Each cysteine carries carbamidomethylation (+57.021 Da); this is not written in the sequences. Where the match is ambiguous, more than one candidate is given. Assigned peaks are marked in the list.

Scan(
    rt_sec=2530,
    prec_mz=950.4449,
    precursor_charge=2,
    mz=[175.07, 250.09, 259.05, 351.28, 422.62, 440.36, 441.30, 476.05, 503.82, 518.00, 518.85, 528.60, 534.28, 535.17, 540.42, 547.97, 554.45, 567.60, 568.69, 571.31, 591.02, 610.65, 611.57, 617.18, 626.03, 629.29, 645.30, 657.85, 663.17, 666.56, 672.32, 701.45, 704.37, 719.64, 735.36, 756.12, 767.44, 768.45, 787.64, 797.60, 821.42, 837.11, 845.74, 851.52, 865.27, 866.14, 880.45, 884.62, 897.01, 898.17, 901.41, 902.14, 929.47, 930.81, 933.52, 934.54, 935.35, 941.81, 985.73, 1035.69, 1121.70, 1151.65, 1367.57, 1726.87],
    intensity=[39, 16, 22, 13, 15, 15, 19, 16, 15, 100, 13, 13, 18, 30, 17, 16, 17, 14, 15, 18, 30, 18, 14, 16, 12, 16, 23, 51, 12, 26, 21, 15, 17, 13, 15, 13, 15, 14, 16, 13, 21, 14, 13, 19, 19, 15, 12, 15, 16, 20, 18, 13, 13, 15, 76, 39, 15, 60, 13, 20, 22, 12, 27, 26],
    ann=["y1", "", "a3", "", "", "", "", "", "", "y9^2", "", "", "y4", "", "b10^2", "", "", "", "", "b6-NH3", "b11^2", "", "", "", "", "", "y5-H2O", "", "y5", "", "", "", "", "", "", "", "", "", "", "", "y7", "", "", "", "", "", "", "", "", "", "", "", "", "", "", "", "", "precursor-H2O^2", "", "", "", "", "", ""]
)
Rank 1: SAQSTLYDGRTGEPFDR
Posterior probability: 90%
Mods: none
Molecular formula: C80H122N24O30
Calculated mass: 1898.8759 Da
Error: -0.3 ppm
Matched intensity: 27%
Bond coverage: 6 of 16
Source protein: DNA-directed RNA polymerase subunit beta (rpoB, A9W8N8)
Organism: Methylorubrum extorquens
Measured neutral mass: 1898.875 Da
Residues the ladder does not order: S1-D8, G9-R10, P14-D16

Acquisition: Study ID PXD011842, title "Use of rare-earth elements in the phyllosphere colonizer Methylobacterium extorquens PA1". Sample from Methylorubrum extorquens PA1. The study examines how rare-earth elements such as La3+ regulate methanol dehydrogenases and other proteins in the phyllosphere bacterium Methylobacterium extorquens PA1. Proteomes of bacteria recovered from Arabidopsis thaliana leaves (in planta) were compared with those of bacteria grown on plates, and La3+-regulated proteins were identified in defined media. The sample: strain: PA1; material: bacterial cells. The enzyme used for digestion was trypsin. Instrument = Orbitrap Fusion; fragmentation = HCD. MS2 resolution: low (0.5 m/z tolerance).